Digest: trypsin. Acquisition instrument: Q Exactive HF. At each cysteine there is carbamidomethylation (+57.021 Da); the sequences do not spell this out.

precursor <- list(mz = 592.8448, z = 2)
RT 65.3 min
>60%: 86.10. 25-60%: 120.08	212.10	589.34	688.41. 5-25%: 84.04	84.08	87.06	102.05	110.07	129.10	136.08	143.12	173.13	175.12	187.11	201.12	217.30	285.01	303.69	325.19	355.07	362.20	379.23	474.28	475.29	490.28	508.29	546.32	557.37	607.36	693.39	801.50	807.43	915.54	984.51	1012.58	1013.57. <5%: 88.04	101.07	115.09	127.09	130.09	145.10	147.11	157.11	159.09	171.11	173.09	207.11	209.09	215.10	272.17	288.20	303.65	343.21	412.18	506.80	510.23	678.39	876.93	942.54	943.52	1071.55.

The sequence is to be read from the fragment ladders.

With m/z 592.8448 and charge 2+, the precursor has a neutral mass of 1183.675 Da.

y-ion series, C-terminus onward, starting at 19.018 (water plus a proton):
y2 187.11: +168.09 = a gap that fits A + P (order open)
y3 343.21: +156.10 = R
y4 490.28: +147.07 = F
y5 589.34: +99.06 = V
y6 688.41: +99.07 = V
y7 801.50: +113.09 = L/I
y8 915.54: +114.04 = N
y9 1012.58: +97.04 = P
From the end of the y ladder to the whole peptide (MH+): 172.10 = a gap that fits A + T (order open)

These steps get as far as [gap 172.10]PNLVVFR[gap 168.09], leaving the gaps open. Each L may be isoleucine.

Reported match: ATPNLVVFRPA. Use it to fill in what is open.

AT accounts for the 172.10 gap (calc. 172.085).
PA accounts for the 168.09 gap (calc. 168.090).
Peptide mass: 1183.671 Da (calculated).

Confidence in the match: 99%
Marked peaks:
L/I immonium 86.10
y5+ 589.34
F immonium 120.08
y6+ 688.41
y2+ 187.11
y7+ 801.50
int. PNL 325.19
y8+ 915.54
y4+ 490.28
y9+ 1012.58
N immonium 87.06
b2+ 173.09
b7-NH3+ 678.39
y3+ 343.21
a2+ 145.10
y9++ 506.80